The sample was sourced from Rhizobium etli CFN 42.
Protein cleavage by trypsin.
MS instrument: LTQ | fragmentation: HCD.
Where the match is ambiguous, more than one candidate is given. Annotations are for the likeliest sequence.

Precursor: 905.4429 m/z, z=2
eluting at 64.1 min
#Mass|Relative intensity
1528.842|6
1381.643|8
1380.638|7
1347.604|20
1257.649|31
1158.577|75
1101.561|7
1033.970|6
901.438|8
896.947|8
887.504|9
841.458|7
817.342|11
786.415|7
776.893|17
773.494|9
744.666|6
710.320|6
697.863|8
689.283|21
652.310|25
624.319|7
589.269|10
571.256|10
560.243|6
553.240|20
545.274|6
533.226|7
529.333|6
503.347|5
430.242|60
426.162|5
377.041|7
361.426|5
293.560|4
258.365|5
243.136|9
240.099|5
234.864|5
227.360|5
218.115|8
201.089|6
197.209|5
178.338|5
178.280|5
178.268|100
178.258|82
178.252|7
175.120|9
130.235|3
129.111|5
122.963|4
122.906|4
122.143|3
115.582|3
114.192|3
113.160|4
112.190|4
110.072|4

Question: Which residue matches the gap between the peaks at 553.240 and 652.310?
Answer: The separation is 99.070, consistent with valine (V) at residue mass 99.068.

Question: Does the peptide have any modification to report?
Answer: No, none to report.

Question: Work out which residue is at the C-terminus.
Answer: It is arginine (R).

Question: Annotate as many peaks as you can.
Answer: 175.120 y1 +R, 430.242 y4 +GPT, 545.274 y5 +D, 786.415 y7 +QL, 901.438 y8 +D, 1101.561 y10 +TV, 1158.577 y11 +G, 1257.649 y12 +V, 697.863 y13++ +H, 776.893 y15++ +GT, 553.240 b6, 652.310 b7 +V, 1380.638 b14, 240.099 b3-H2O, 624.319 b13-H2O++, 710.320 b15-H2O++, 896.947 p-NH3++, 110.072 H immonium, 1381.643 b14 isotope

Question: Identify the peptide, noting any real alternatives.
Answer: AADGTHVGTVDQLDGPTR (0.99)

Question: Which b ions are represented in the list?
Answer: b6, b7 and b14.

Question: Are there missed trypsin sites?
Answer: No, none.

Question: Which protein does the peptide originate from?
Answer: Hypothetical conserved protein (RHE_CH02503, Q2K7A6), residues 15 to 32.

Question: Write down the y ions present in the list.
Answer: y1, y4, y5, y7, y8, y10, y11, y12, y13 and y15.